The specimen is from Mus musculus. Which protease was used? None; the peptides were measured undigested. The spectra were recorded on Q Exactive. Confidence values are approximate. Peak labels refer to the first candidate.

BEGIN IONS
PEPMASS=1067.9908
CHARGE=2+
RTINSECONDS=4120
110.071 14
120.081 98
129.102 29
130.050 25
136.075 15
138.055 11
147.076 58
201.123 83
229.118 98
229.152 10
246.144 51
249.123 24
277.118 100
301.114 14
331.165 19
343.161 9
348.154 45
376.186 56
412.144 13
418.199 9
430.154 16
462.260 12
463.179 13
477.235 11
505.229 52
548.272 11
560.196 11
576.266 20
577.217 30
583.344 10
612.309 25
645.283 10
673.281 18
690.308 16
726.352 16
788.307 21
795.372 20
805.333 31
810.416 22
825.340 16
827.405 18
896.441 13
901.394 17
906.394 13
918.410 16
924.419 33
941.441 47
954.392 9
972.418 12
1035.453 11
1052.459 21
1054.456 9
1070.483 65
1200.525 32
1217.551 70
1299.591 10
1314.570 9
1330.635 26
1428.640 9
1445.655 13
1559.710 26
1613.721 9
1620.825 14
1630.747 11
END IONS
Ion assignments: 277.12 internal FE, 120.08 Imm-F, 229.12 b2, 201.12 a2, 1217.55 y10, 1070.48 y9, 147.08 y1, 376.19 b3, 505.23 b4, 246.14 y2, 941.44 y8, 348.15 internal FEA, 924.42 y8-NH3, 1200.53 y10-NH3, 805.33 b7, 1559.71 y13, 1330.64 y11, 130.05 y1-NH3, 612.31 y5, 249.12 internal FE-CO, 788.31 b7-NH3, 576.27 b5, 673.28 b6-NH3, 827.41 y7, 901.39 b8-NH3, 726.35 y6, 430.15 internal EAND, 690.31 b6, 918.41 b8, 301.11 internal AND, 110.07 Imm-H, 1445.66 y12, 1630.75 y14, 548.27 a5, 477.24 a4, 1428.64 y12-NH3, 1613.72 y14-NH3, 343.16 internal NDL
Suggested sequence: DIFEANDLFENTNHTQVQ
Probability: 99%
Chemical formula: C92H135N25O34
Precursor mass error: +3.1 ppm
Explained intensity: 78%
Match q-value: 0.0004
Organism: Mus musculus
Observed mass: 2133.967 Da
Residues whose order the peaks leave open: D1-I2, H14-Q16